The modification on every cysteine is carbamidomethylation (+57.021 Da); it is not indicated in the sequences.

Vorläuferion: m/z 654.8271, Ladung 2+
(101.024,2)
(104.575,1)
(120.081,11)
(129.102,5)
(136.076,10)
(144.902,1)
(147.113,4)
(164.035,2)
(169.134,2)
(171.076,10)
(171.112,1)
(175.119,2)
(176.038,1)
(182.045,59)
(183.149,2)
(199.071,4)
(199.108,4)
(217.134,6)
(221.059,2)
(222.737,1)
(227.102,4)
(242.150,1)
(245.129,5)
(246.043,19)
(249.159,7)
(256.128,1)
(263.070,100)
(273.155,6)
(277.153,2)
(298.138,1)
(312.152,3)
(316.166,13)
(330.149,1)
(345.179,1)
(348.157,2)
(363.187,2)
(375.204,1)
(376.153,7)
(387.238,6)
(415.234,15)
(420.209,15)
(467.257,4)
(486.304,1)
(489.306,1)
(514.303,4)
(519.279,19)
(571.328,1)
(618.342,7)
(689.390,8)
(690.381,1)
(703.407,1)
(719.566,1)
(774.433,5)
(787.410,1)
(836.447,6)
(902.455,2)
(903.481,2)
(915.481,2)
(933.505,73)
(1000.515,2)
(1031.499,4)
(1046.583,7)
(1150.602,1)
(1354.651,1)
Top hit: DM(+15.99)IPFAVVGSEK, probability 99%
Mods: oxidation on M2
Calculated monoisotopic mass: 1307.6431 Da
Intensity explained: 64%
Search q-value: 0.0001
Measured neutral mass: 1307.640 Da
Peak annotations: imm F (120.08); y1-H2O (129.10); y1 (147.11); internal-AV (171.11); b2-CH4SO (199.07); internal-PF-CO (217.13); internal-PF (245.13); b2 (263.07); internal-PFA (316.17); y3-H2O (345.18); a3 (348.16); y3 (363.19); b3 (376.15); internal-PFAV (415.23); y4 (420.21); y9^2 (467.26); internal-PFAVV (514.30); y5 (519.28); y6 (618.34); y7 (689.39); y8 (836.45); y9-H2O (915.48); y9 (933.51); y10 (1046.58)

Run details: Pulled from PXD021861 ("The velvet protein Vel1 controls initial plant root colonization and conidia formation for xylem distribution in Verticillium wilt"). Sample origin: Verticillium dahliae JR2. The study characterises the four velvet proteins of the plant-pathogenic fungus Verticillium dahliae (Vel1, Vel2, Vel3, Vos1) in development, secondary metabolism and tomato infection. For the proteomics part, GFP-tagged velvet proteins were affinity-purified from vegetative mycelium with GFP-Trap beads and compared with free GFP and wild-type controls to find interaction partners. Sample details: strain: JR2; material: mycelium; medium: potato dextrose medium; time: 72 h growth; extract: GFP-Trap affinity pull-down. The digest was prepared with trypsin. Data were collected on Q Exactive HF. The software merged each recognised isotope cluster into one peak at charge 1.